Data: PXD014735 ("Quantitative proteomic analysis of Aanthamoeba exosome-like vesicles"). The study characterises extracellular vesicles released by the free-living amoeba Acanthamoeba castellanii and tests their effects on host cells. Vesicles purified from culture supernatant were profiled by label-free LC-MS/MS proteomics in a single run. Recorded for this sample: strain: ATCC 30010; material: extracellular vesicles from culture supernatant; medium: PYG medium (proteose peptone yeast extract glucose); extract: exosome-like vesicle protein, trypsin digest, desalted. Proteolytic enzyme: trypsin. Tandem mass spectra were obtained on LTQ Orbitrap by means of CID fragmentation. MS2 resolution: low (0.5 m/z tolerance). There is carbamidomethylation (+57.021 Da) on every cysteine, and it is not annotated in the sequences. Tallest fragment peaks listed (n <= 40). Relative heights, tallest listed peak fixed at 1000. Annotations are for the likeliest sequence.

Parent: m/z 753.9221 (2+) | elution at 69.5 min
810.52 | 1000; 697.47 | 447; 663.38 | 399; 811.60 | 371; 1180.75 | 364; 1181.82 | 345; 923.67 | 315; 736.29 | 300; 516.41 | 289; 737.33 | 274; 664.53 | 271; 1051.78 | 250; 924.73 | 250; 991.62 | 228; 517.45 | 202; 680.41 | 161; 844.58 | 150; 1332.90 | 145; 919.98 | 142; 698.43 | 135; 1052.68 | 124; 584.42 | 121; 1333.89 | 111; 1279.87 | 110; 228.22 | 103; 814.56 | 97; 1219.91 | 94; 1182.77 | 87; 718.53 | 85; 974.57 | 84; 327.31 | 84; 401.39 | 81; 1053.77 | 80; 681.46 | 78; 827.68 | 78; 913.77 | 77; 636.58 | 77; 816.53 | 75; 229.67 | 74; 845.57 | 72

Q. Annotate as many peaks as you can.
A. 228.22 (b2+); 327.31 (b3+); 401.39 (y3+); 516.41 (y4+); 584.42 (b5+); 663.38 (y5+); 680.41 (b6-NH3+); 681.46 (b6-NH3+ M+1); 697.47 (b6+); 698.43 (b6+ M+1); 810.52 (y6+); 811.60 (y6+ M+1); 816.53 (a7+); 827.68 (b7-NH3+); 844.58 (b7+); 845.57 (b7+ M+1); 923.67 (y7+); 974.57 (b8-NH3+); 991.62 (b8+); 1051.78 (y8+); 1052.68 (y8+ M+1); 1180.75 (y9+); 1279.87 (y10+); 1332.90 (b11+); 1333.89 (b11+ M+1)

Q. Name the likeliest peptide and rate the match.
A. INVEQIFFDLIR
Chance of being right: 0.99
Competing matches: none

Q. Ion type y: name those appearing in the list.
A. y3, y4, y5, y6, y7, y8, y9 and y10.

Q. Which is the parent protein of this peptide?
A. Rasrelated protein Rap-1, putative (ACA1_278840, L8H850), residues 158 to 169.